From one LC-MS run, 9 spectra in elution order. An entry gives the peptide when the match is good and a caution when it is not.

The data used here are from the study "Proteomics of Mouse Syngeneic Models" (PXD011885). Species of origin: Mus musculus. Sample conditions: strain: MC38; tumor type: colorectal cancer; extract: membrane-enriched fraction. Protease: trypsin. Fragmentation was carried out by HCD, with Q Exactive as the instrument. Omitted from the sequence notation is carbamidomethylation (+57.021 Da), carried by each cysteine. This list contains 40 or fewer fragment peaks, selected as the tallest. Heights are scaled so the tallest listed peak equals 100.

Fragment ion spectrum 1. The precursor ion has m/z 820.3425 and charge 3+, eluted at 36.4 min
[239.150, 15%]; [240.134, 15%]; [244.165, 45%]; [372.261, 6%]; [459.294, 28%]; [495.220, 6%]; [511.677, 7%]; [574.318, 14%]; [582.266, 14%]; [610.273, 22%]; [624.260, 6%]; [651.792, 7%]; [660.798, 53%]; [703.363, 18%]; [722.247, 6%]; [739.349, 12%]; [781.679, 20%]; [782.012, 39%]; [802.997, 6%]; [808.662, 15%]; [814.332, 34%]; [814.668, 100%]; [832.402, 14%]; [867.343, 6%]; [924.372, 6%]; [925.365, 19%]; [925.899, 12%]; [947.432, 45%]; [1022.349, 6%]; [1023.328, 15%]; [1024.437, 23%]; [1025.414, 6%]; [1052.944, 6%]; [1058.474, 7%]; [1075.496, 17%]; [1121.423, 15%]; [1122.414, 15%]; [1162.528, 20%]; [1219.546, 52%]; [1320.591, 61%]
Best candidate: no reliable match

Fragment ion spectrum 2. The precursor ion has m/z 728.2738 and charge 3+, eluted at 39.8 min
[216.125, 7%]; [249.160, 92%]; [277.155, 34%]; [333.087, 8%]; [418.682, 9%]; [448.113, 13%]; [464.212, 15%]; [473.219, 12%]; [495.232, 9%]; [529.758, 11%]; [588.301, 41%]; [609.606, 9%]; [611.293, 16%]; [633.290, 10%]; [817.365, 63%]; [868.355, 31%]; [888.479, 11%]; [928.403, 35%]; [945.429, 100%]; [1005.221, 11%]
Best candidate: CDGDPDCKDGSDEVNCPSR
Assignment confidence: possible
Peaks accounted for: 333.087 [b3+], 448.113 [b4+], 633.290 [y5+], 868.355 [y15++]

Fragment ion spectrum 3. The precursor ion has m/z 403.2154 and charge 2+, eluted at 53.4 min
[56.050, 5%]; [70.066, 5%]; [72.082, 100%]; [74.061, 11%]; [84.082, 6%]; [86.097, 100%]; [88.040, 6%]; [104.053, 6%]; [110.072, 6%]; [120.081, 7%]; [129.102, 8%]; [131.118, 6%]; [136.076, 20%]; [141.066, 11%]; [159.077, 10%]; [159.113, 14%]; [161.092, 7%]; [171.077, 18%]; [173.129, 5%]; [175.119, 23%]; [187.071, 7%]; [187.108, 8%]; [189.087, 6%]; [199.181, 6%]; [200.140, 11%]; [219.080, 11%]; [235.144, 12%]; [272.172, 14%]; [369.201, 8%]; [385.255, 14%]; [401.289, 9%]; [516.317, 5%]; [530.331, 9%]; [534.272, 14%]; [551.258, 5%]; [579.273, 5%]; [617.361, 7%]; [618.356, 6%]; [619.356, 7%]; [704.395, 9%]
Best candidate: unassigned

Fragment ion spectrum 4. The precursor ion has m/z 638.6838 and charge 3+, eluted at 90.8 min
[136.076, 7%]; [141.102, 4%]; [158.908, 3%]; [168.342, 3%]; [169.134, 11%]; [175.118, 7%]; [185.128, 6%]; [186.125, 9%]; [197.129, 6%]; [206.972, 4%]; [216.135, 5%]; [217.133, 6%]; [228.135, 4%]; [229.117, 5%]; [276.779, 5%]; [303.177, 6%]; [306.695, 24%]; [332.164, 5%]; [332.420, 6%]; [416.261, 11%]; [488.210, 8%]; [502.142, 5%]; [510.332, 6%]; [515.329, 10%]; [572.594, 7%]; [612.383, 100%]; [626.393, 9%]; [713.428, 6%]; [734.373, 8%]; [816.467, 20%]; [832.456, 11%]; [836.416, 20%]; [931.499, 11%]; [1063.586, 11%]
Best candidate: DLFTRGVNRENPVAGLR
Assignment confidence: probable
Chemical formula: C82H136N28O25
Monoisotopic mass: 1913.0231 Da
Organism: Mus musculus
Peaks accounted for: 169.134 [internal-PV-CO], 175.118 [y1+], 197.129 [internal-PV], 228.135 [internal-VAG], 229.117 [b2+], 306.695 [y6++], 416.261 [y4+], 515.329 [y5+], 612.383 [y6+]

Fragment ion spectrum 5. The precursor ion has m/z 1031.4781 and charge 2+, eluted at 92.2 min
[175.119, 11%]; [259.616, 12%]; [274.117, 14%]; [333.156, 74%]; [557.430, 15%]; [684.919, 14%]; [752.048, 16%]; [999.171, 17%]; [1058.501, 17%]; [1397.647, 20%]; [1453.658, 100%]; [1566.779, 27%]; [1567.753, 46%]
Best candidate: NAFYIGSYQQCINEAQR
Assignment confidence: possible
Peaks accounted for: 175.119 [y1+], 333.156 [b3+], 1453.658 [y12+]

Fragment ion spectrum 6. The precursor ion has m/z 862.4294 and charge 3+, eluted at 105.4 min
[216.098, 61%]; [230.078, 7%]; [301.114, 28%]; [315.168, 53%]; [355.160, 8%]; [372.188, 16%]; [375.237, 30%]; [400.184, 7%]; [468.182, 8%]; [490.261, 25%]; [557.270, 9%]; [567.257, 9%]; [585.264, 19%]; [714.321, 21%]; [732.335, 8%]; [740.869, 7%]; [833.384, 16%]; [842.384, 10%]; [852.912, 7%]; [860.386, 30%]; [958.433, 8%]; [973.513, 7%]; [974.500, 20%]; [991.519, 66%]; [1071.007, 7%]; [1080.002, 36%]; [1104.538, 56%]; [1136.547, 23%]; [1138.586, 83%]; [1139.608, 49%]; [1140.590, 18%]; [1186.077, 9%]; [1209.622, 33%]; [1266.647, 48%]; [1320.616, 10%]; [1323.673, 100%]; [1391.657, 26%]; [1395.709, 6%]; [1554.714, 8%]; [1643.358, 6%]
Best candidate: no reliable match

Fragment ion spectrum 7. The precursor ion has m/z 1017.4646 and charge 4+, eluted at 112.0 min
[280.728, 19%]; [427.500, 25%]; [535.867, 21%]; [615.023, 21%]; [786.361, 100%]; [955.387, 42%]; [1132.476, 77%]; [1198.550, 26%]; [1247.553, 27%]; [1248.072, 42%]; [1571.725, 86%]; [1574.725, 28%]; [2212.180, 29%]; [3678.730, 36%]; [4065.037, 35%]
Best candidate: unassigned

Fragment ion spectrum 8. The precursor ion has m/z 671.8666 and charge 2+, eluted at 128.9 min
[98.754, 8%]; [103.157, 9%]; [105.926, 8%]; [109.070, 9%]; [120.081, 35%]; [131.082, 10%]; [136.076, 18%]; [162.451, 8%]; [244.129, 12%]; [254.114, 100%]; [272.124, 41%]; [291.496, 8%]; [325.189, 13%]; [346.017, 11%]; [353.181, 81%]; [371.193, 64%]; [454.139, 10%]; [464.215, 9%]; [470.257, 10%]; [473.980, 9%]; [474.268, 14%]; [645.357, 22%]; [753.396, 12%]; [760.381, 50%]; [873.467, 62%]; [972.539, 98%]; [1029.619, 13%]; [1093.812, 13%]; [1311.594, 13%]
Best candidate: none found

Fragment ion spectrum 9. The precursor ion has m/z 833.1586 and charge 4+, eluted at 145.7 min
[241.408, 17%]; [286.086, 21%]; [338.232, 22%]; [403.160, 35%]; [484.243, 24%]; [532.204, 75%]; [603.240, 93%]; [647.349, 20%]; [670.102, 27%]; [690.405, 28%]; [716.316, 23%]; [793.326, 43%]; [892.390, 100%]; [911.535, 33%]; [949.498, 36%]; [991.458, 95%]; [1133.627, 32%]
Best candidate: CLQLILAVLSPVTNEDEDDNVVVTDDADEK
Assignment confidence: possible
Peaks accounted for: 793.326 [y7+], 892.390 [y8+], 911.535 [b8+], 991.458 [y9+]